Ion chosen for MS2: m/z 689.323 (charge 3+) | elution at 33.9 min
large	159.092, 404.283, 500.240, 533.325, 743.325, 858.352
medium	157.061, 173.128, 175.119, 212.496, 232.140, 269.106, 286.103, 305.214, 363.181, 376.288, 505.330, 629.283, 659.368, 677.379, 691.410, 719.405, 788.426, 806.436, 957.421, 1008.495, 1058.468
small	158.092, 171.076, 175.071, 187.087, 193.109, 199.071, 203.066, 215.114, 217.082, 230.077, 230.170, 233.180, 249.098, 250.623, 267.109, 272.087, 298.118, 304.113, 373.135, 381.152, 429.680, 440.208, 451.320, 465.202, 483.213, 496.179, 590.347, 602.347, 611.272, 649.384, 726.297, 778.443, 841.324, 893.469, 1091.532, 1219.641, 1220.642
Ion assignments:
533.33	b2
404.28	b1
159.09	Imm-W
500.24	y4
858.35	y7
743.33	y6
719.41	b3
363.18	y3
232.14	y2
376.29	a1
175.12	y1
1008.50	b6
806.44	b4
305.21	cleaved tag
957.42	y8
691.41	a3
788.43	b4-18
157.06	int SS-18
629.28	y5
505.33	a2
269.11	int HM
286.10	int SDT-18
1058.47	y9
249.10	int EH-18
496.18	int DNEH
611.27	y5-18
250.62	y4(2+)
217.08	int DT
726.30	y6-17
158.09	y1-17
841.32	y7-17
203.07	int SD
1091.53	b7-18
267.11	int EH
199.07	int DT-18
381.15	int NEH
893.47	b5
175.07	int SS
304.11	int SDT
215.11	y2-17
483.21	y4-17
429.68	y7(2+)
230.08	int DN
778.44	a4
Ranking:
1) (tmtpro)-VEWSSDTVDNEHMGR (0.99)
PTMs: a TMTpro tag on the N-terminus
Matched intensity: 85%
Bonds covered: 14 of 14
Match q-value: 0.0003
Protein match: E3 ubiquitin-protein ligase PPP1R11 (Ppp1r11, Q6MFY6)
Protein positions: 42-56
Protein's organism: Rattus norvegicus
Order not shown by the fragments: none

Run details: organism=Rattus norvegicus. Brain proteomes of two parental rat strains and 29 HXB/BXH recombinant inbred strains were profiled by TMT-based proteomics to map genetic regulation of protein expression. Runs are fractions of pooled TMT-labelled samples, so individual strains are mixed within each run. Conditions of this sample: material: whole brain. Digestion enzyme: trypsin. The peptide ions were fragmented by HCD; the mass spectrometer was Orbitrap Fusion.